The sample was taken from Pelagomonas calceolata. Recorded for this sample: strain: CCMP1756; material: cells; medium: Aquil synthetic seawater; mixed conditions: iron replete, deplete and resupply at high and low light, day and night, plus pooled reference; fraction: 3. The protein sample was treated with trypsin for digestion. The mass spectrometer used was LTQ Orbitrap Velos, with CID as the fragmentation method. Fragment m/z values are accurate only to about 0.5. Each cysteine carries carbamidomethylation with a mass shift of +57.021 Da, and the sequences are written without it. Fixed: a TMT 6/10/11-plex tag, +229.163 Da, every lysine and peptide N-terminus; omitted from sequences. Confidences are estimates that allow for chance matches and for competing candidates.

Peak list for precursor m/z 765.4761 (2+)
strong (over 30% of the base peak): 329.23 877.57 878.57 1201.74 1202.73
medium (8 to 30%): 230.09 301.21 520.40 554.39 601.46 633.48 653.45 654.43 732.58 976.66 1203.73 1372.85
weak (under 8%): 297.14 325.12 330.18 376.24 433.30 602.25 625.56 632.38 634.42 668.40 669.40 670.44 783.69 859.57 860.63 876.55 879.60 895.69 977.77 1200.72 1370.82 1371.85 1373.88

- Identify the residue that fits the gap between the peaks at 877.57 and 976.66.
  Here the gap is 99.09, a match for valine (V) with its residue mass of 99.07.

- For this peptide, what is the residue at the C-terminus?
  K, that is, lysine.

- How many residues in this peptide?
  Its length is 11 residues.

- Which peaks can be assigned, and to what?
  301.21 a1
329.23 b1
376.24 y1
433.30 y2
520.40 y3
554.39 b4
601.46 y10^2+
633.48 y4
653.45 b5
654.43 b5 13C
732.58 b6-H2O
859.57 y6-H2O
860.63 y6-NH3
877.57 y6
878.57 y6 13C
976.66 y7
977.77 y7 13C
1201.74 y10
1202.73 y10 13C

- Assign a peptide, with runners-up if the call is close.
  VPGAVPFLSGK
Chance of being right: 99%

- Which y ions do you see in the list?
  y1, y2, y3, y4, y6, y7 and y10.

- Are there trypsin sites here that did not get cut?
  Missed cleavages: none.